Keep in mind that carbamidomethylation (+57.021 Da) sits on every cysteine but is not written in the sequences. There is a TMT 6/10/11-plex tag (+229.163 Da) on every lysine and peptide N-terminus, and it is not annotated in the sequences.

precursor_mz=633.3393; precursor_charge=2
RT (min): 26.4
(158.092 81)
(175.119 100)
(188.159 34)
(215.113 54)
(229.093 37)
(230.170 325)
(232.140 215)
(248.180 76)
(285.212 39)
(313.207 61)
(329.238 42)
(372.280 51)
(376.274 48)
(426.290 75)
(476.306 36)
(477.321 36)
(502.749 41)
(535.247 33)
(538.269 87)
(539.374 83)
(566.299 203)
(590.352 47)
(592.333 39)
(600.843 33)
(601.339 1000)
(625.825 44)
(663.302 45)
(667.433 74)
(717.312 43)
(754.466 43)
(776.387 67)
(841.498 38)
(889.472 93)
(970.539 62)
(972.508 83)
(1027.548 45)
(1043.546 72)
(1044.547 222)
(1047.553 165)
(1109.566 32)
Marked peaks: 175.119 y1 +R, 232.140 y2 +G, 535.247 y5 +SSE, 663.302 y6 +Q, 776.387 y7 +L, 889.472 y8 +L, 158.092 y1-NH3, 215.113 y2-NH3, 426.290 b2-CH4SO, 539.374 b3-CH4SO, 667.433 b4-CH4SO, 754.466 b5-CH4SO, 841.498 b6-CH4SO, 970.539 b7-CH4SO, 601.339 parent-CH4SO(2+), 230.170 intact tag
What it could be: {"M(ox)LLQSSEGR": 0.99}
Modifications: oxidation on M1
Chemical formula: C49[13C]4H93N14[15N]O18S
Calculated monoisotopic mass: 1264.6648 Da
Error: -0.6 ppm
Share of listed intensity explained: 60%
Bonds covered: 6 of 8
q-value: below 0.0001
Observed mass: 1264.664 Da
Order taken from the database: S5-E7

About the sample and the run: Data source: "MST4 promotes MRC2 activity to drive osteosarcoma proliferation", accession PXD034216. Derived from Homo sapiens. The sample: strain: SaOS-2; material: osteosarcoma cells; tmt mix: MST4 overexpression and empty vector control, three replicates each. enzyme=trypsin. The measurements used Orbitrap Fusion as the mass spectrometer and HCD for fragmentation.